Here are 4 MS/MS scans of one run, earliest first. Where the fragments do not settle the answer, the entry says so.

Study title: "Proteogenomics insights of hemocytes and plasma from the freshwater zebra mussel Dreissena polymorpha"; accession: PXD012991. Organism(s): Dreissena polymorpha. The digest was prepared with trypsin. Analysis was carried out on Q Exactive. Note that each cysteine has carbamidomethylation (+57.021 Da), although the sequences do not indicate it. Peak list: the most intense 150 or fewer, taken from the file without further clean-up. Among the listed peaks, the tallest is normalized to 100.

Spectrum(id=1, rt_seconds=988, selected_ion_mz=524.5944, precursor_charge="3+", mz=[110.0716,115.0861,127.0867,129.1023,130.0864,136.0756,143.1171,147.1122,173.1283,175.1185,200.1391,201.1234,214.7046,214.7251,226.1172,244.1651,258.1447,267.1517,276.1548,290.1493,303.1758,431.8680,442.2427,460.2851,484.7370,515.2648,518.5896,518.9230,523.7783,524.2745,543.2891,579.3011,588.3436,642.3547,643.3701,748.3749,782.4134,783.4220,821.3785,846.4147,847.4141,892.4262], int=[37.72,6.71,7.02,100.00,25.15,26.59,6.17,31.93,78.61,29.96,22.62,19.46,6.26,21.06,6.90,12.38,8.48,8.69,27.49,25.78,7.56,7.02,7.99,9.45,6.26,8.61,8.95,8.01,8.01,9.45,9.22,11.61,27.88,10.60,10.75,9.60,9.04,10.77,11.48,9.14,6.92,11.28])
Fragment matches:
175.1185  y1
460.2851  y4
588.3436  y6
748.3749  y7
892.4262  y9
442.2427  b4
579.3011  b5
290.1493  b5(2+)
518.5896  p-H2O(3+)
110.0716  imm H
518.9230  p-H2O(3+) M+1
Peptide: ERGVHTGSCGAATLR
Probability: 0.95
Bond coverage: 7 of 14
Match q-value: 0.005
Species: Dreissena polymorpha

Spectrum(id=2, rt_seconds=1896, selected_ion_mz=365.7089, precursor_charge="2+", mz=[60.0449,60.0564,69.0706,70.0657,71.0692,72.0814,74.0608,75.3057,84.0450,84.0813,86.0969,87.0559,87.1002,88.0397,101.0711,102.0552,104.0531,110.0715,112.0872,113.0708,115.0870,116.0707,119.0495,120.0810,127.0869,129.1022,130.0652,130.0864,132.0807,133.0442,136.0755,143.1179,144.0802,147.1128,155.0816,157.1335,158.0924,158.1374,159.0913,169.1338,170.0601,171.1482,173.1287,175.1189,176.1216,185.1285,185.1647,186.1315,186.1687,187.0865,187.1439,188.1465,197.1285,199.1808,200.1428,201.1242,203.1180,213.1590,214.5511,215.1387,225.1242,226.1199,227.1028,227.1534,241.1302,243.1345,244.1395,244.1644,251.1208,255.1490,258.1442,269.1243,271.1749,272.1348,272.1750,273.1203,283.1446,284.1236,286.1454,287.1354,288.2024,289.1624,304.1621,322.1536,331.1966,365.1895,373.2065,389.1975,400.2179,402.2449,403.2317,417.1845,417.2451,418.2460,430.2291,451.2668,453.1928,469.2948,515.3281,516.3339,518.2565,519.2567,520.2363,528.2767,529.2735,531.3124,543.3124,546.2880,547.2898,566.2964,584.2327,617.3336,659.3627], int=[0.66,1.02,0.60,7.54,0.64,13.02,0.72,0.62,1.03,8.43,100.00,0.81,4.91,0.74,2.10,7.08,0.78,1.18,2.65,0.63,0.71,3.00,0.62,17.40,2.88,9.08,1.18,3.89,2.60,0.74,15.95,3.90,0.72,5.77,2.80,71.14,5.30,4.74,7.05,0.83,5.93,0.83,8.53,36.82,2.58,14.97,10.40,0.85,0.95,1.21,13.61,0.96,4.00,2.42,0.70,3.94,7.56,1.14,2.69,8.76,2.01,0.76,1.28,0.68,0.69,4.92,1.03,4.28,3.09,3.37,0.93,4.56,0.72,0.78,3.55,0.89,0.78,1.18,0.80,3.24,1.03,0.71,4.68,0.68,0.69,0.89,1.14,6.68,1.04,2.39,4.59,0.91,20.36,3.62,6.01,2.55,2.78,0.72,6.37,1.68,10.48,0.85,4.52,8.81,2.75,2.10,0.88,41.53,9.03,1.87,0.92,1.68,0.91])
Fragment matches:
147.1128  y1
244.1644  y2
331.1966  y3
546.2880  y5
185.1285  b2
400.2179  b4
129.1022  y1-H2O
130.0864  y1-NH3
528.2767  y5-H2O
566.2964  b6-H2O
157.1335  a2
271.1749  a3
60.0449  imm S
70.0657  imm P
74.0608  imm T
84.0813  imm K-NH3
86.0969  imm L/I
87.0559  imm N
71.0692  imm P M+1
87.1002  imm L/I M+1
158.1374  a2 M+1
186.1315  b2 M+1
547.2898  y5 M+1
Peptide: ALNTSPK
Probability: 0.35
Lower-ranked matches: LAEGNVK 0.30
More than one sequence is compatible with the scan.

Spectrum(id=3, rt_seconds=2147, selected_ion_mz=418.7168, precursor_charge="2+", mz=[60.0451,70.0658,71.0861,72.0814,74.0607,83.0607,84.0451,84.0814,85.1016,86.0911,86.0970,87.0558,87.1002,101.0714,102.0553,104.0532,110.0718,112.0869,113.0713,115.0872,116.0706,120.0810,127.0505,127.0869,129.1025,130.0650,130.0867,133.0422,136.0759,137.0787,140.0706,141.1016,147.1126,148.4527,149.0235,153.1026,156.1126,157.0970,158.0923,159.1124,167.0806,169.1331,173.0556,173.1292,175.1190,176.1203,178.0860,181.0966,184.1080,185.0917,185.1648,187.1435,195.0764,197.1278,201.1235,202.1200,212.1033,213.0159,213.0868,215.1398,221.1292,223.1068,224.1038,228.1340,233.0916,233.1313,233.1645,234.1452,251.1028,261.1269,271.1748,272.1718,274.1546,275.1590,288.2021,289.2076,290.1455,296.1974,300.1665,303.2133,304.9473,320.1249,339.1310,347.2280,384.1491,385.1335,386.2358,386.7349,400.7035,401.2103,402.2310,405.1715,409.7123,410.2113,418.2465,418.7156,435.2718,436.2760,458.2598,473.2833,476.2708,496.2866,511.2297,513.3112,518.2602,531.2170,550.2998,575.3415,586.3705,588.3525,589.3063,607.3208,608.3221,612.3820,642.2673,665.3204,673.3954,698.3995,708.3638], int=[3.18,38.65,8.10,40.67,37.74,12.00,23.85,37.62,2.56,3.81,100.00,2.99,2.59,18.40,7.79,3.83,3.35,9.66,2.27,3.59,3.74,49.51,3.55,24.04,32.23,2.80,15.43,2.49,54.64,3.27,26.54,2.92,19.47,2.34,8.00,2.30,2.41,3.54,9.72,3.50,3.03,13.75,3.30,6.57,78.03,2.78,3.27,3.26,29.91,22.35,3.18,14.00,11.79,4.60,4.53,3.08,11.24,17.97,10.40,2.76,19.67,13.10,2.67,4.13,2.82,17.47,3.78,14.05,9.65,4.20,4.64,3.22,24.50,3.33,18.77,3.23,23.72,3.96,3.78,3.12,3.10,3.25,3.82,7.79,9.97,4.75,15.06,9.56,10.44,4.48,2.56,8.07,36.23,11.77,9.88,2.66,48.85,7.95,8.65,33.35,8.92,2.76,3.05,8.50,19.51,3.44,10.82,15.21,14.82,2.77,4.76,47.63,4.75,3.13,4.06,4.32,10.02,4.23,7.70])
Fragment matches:
175.1190  y1
288.2021  y2
435.2718  y3
550.2998  y4
607.3208  y5
708.3638  y6
158.0923  y1-NH3
271.1748  y2-NH3
589.3063  y5-H2O
212.1033  b2-H2O
213.0868  b2-NH3
384.1491  b4-H2O
385.1335  b4-NH3
531.2170  b5-H2O
101.0714  a1
202.1200  a2
409.7123  p-H2O(2+)
418.7156  p(2+)
320.1249  int GDF
74.0607  imm T
84.0451  imm Q-NH3
86.0970  imm L/I
112.0869  imm R-NH3
120.0810  imm F
87.1002  imm L/I M+1
176.1203  y1 M+1
289.2076  y2 M+1
410.2113  p-H2O(2+) M+1
436.2760  y3 M+1
608.3221  y5 M+1
Peptide: QTGDFLR
Probability: 0.95
Bond coverage: 6 of 6
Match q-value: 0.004
Species: Dreissena polymorpha

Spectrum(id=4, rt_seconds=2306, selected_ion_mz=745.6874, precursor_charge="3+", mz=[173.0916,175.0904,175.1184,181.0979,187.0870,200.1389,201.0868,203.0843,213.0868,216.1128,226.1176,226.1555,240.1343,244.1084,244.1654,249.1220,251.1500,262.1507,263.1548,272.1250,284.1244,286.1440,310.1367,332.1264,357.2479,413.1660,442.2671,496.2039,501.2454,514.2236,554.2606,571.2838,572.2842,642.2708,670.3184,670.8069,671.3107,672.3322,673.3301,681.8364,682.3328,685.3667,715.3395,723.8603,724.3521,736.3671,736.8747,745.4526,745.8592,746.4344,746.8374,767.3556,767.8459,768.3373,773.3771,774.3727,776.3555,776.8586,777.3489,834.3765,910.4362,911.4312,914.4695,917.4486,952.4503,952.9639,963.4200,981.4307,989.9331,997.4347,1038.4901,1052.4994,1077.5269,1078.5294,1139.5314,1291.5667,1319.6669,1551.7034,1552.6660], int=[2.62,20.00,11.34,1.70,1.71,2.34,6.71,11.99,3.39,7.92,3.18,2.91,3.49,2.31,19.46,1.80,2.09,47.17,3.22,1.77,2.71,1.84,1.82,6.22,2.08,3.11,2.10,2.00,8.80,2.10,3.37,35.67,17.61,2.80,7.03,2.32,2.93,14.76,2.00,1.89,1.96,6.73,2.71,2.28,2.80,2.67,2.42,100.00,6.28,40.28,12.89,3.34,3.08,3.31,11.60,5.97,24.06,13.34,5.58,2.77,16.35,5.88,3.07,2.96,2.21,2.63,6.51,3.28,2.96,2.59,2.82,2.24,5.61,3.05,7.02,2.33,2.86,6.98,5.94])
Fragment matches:
244.1654  y2
357.2479  y3
914.4695  y7
1077.5269  y8
1319.6669  y10
952.4503  y16(2+)
1052.4994  y18(2+)
203.0843  b2
332.1264  b3
226.1555  y2-H2O
175.0904  a2
1078.5294  y8 M+1
Peptide: MAEAGNENVNKYYEQHLPK
Probability: 0.90
Bond coverage: 8 of 18
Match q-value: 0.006
Species: Dreissena polymorpha
Further peaks fit a co-eluting peptide: GWKEALPDAETQHTTPPDSR [z=3] - y1 175.1184, b2 244.1084, y2 262.1507, b4 501.2454, y5 571.2838, b5 572.2842, y6 672.3322, b6 685.3667, y7 773.3771, y8 910.4362, y9 1038.4901, y10 1139.5314, y14 1551.7034